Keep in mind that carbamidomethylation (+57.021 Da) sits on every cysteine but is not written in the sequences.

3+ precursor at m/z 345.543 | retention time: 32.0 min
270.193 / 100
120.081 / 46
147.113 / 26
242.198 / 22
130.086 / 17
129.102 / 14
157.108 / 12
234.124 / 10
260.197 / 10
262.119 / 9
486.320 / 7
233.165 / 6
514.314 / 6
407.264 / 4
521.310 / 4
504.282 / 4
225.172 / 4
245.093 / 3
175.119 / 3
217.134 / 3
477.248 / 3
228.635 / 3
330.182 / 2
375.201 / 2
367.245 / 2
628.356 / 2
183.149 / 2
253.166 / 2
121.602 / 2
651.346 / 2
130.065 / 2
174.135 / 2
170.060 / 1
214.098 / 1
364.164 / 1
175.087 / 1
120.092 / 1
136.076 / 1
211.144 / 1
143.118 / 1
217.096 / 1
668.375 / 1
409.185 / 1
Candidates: {"RLPFNFIK": "99%"}
Modifications: none
Matched intensity: 85%
Backbone bonds with an ion: 6 of 7
Neutral mass: 1033.607 Da
Identified fragments:
120.081,Imm-F
129.102,y1-H2O
130.086,y1-NH3
147.113,y1
175.119,b3-H2O^2
183.149,internal LP-CO
211.144,internal LP
234.124,internal FN-CO
242.198,a2
253.166,b2-NH3
260.197,y2
262.119,internal FN
270.193,b2
367.245,b3
375.201,internal NFI
407.264,y3
409.185,internal FNF
486.320,a4
504.282,y4-NH3
514.314,b4
521.310,y4
628.356,b5
651.346,y5-NH3
668.375,y5

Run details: The peptides result from digestion with trypsin. Run on Q Exactive HF, fragmented with HCD.